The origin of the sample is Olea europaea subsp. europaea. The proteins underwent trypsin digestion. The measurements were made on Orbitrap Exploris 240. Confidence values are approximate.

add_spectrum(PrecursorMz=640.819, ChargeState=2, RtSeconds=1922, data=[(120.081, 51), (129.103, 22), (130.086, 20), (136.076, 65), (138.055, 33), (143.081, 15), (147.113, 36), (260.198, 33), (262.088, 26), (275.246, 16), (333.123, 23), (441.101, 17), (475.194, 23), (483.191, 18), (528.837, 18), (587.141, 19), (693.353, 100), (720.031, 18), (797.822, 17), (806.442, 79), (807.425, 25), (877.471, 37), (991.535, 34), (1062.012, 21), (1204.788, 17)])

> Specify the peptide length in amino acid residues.
Its length is 12 residues.

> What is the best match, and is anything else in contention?
1) AAM[+15.9949]NALGFNDLK, very strong, 99%

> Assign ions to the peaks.
147.113	y1
260.198	y2
693.353	y6
806.442	y7
877.471	y8
991.535	y9
143.081	b2
475.194	b5
129.103	y1-H2O
130.086	y1-NH3
333.123	int(AM[+15.9949]N)
120.081	imm F

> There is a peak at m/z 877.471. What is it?
Identity of m/z 877.471: y8 - the last 8 residues (ALGFNDLK), charge 1+.

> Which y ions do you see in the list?
y1, y2, y6, y7, y8 and y9.